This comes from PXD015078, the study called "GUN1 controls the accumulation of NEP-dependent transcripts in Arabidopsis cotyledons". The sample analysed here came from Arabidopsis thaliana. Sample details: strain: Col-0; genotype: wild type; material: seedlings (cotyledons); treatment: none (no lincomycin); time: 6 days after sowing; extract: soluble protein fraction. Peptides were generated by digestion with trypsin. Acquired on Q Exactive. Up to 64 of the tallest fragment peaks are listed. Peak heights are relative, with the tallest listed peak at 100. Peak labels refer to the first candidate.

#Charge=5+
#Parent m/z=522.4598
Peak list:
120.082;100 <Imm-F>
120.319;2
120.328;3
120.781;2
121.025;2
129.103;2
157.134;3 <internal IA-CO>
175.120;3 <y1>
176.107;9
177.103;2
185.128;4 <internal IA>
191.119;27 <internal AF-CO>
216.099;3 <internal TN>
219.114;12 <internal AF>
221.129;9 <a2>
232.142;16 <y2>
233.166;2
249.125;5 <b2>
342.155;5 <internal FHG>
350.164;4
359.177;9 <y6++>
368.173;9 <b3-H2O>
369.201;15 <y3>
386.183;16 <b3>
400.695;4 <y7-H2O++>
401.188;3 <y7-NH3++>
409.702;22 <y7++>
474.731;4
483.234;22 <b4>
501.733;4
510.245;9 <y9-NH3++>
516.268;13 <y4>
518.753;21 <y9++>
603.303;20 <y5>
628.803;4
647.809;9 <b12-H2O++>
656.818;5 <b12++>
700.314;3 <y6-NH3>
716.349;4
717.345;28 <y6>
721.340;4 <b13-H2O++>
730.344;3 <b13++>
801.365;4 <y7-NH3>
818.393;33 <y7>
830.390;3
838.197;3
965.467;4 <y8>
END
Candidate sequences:
1) FTHPEDKEVATGFIAFTNSFHGR - 99%
Mods: none; Formula: C119H170N32O35; Precursor error: +4.6 ppm; Matched intensity: 90%; Cleavages seen: 14 of 22; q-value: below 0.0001; Observed mass: 2607.263 Da; Stretches of unproven order: F1-T2, E5-G12